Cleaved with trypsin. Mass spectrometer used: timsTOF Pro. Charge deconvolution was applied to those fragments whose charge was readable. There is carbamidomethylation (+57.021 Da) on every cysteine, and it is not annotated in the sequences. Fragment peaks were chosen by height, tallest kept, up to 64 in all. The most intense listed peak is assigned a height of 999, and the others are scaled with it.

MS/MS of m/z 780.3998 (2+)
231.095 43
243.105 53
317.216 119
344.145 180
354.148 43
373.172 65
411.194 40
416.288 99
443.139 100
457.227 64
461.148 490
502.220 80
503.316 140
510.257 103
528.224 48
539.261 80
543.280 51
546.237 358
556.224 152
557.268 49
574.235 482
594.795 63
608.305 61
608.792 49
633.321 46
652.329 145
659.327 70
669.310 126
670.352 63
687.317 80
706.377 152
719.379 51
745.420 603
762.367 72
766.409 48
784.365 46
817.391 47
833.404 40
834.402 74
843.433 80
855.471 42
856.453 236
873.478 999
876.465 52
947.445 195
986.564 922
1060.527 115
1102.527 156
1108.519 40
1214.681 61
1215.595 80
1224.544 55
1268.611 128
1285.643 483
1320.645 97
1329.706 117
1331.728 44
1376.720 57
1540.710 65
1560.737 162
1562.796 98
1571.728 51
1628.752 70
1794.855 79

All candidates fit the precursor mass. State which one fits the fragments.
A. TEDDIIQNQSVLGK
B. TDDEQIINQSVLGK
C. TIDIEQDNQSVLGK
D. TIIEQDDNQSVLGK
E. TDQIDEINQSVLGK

A, which is TEDDIIQNQSVLGK. Matched fragment ions of the b and y series: 12 for A, 5 for B, 4 for C, 4 for D and 4 for E.

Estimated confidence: very high
Peak labels:
b2: 231.095
y3: 317.216
DDI internal: 344.145
y4: 416.288
b4-H2O: 443.139
DDII internal: 457.227
b4: 461.148
y5: 503.316
a5: 546.237
b5-H2O: 556.224
b5: 574.235
a6: 659.327
b6-H2O: 669.310
b6: 687.317
y7: 745.420
y8-H2O: 855.471
y8-NH3: 856.453
y8: 873.478
y9: 986.564
y11: 1214.681
y12: 1329.706